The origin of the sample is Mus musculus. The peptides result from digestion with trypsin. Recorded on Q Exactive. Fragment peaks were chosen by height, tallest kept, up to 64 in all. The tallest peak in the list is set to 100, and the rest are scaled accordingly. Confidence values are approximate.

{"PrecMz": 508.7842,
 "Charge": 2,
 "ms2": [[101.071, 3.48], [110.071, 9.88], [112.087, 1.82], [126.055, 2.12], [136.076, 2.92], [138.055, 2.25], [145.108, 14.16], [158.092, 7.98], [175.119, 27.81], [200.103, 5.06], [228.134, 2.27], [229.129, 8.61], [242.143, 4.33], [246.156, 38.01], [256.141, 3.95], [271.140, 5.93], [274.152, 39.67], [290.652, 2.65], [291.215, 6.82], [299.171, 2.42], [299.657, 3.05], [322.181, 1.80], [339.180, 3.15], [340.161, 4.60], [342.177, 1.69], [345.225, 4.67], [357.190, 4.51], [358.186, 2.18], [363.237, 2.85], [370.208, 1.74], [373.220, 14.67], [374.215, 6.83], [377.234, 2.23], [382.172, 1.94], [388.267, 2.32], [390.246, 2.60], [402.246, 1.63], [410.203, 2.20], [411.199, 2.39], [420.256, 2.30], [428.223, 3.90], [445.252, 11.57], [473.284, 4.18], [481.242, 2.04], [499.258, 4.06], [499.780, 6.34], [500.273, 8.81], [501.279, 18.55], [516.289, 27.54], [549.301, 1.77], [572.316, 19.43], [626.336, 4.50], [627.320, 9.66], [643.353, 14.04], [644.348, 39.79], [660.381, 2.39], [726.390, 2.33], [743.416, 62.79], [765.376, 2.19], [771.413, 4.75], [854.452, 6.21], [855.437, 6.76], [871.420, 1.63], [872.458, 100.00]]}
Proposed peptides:
* (itraq4)-EVQAAQAR | 99%
Elemental formula: C39[13C]3H73N14[15N]O14 | Error: +0.6 ppm | Share of listed intensity explained: 68% | From protein: Apolipoprotein E (Apoe, P08226) | Protein's organism: Mus musculus | Order not shown by the fragments: none
Assigned peaks:
mz,ion
175.119,y1 +R
246.156,y2 +A
374.215,y3 +Q
445.252,y4 +A
516.289,y5 +A
644.348,y6 +Q
743.416,y7 +V
274.152,b1 +(itraq4)-E
373.220,b2 +V
501.279,b3 +Q
572.316,b4 +A
643.353,b5 +A
771.413,b6 +Q
158.092,y1-NH3
229.129,y2-NH3
357.190,y3-NH3
428.223,y4-NH3
499.258,y5-NH3
627.320,y6-NH3
726.390,y7-NH3
345.225,a2
473.284,a3
499.780,precursor-H2O 2+
500.273,precursor-NH3 2+
200.103,QA internal
228.134,VQ internal
271.140,QAA internal
299.171,VQA internal
342.177,AAQA internal
370.208,VQAA internal
101.071,imm(Q)
112.087,imm(R-NH3)
145.108,intact tag